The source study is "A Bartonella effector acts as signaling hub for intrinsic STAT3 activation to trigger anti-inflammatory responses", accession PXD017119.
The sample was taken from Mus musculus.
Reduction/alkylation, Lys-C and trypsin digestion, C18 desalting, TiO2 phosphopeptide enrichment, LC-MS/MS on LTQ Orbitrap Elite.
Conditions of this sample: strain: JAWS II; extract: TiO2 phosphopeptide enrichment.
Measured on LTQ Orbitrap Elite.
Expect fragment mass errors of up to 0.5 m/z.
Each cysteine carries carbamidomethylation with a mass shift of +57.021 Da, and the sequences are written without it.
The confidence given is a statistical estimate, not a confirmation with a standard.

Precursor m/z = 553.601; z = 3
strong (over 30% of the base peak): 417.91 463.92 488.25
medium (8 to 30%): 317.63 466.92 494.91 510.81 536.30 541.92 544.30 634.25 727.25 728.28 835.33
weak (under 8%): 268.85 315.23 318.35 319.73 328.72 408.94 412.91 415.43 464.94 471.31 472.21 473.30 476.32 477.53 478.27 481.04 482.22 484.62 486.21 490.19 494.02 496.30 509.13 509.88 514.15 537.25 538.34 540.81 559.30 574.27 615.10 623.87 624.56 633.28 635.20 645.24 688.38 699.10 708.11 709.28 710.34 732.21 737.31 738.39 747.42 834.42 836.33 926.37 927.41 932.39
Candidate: EREGSPAPPKQS[Phospho]PAK (prob. 0.99)
Source protein: Protein mono-ADP-ribosyltransferase PARP14 (Parp14, Q2EMV9); Location: 1396-1410; Species: Mus musculus
Peak annotations: {"y3": 315.23, "y4": 482.22, "y7": 835.33, "y8": 932.39, "y8^2": 466.92, "y14^3": 510.81, "b4": 472.21, "b5": 559.30, "b7": 727.25, "y10-18^2": 541.92, "b12-98^2": 623.87, "b14-98^2": 708.11, "y8-98^2 or y7^2": 417.91, "b7 13C": 728.28, "y7 13C": 836.33}